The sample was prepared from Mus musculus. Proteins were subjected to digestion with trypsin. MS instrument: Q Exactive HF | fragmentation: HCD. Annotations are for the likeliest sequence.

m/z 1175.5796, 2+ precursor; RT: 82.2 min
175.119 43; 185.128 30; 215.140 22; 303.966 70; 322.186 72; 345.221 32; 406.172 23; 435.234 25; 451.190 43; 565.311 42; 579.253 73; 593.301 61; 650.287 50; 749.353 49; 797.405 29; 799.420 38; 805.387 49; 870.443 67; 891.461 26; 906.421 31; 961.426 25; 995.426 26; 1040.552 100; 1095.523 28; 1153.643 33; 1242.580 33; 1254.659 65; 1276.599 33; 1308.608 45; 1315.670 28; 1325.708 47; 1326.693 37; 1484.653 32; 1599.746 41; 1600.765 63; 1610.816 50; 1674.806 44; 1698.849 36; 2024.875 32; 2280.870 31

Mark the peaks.
175.119 → y(1) +R
345.221 → y(3) +GI
565.311 → y(5) +GY
799.420 → y(7) +AY
870.443 → y(8) +A
1040.552 → y(10) +GL
1153.643 → y(11) +L
1254.659 → y(12) +T
1325.708 → y(13) +A
1674.806 → y(16) +DSM(ox)
185.128 → b(2) +LA
1610.816 → y(16)-CH4SO

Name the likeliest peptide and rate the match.
LAAC(cam)FLDSM(ox)ATLGLAAYGYGIR (firm)

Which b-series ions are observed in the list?
b2.